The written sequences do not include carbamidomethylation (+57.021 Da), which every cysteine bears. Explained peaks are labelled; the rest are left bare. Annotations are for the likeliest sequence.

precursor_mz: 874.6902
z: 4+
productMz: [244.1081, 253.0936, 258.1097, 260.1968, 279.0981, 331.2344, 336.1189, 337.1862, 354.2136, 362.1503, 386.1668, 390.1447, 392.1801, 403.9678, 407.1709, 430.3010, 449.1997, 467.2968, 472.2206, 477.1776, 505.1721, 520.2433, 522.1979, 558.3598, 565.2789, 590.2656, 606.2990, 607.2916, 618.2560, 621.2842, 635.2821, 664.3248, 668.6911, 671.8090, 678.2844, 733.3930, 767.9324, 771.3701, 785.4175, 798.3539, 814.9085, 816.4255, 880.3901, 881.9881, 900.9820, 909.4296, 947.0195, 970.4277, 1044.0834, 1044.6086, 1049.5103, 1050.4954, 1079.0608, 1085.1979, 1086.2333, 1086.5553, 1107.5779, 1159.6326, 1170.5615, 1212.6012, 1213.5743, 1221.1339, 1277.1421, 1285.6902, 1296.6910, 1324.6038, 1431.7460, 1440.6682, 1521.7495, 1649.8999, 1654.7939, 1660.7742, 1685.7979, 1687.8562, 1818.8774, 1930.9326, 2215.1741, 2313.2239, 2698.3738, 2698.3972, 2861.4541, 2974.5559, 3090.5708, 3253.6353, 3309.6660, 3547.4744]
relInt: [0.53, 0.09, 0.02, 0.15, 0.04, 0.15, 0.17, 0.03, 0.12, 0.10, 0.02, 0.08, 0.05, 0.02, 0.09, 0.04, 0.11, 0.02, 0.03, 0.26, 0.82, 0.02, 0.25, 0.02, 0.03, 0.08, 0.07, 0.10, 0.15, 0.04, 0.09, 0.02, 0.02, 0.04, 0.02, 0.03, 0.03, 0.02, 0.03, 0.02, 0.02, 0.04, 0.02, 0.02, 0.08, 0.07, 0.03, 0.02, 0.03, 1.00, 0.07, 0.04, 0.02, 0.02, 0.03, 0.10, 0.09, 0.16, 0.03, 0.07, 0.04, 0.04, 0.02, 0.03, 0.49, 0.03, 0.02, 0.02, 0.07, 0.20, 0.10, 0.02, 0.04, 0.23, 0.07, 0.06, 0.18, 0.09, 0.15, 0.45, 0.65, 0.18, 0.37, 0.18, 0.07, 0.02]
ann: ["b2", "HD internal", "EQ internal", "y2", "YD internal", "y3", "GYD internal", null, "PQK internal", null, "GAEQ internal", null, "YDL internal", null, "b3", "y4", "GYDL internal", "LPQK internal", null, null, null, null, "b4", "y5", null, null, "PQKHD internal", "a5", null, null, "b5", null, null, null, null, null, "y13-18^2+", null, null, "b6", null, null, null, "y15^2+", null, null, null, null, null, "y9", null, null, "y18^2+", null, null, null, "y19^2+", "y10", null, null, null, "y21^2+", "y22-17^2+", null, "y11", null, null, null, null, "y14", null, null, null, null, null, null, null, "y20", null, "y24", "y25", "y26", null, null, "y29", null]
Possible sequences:
  WGYDLYGAEQVGHQELPQKHDPEFLQVALK [99%]
Modifications: none
Chemical formula: C161H235N41O47
Monoisotopic mass: 3494.7259 Da
Backbone bonds with an ion: 19 of 29
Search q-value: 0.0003
Protein's organism: Nitrososphaera viennensis
Neutral mass: 3494.732 Da

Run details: Biological source: Nitrososphaera viennensis EN76. Biomass filtered, bead-beating lysis, TRIzol protein extraction, methanol/acetone wash, in-solution Lys-C/trypsin digestion, desalting; 0.5 µg peptides on EASY-Spray C18, label-free DDA HCD on Q Exactive Plus. Sample conditions: strain: EN76; material: cells; treatment: copper limitation (TETA chelator); time: 13 days; extract: TRIzol protein extract. Proteins were proteolysed with trypsin. Data were collected on Q Exactive Plus. Fragment m/z values are singly charged equivalents where a charge could be assigned, and as recorded otherwise.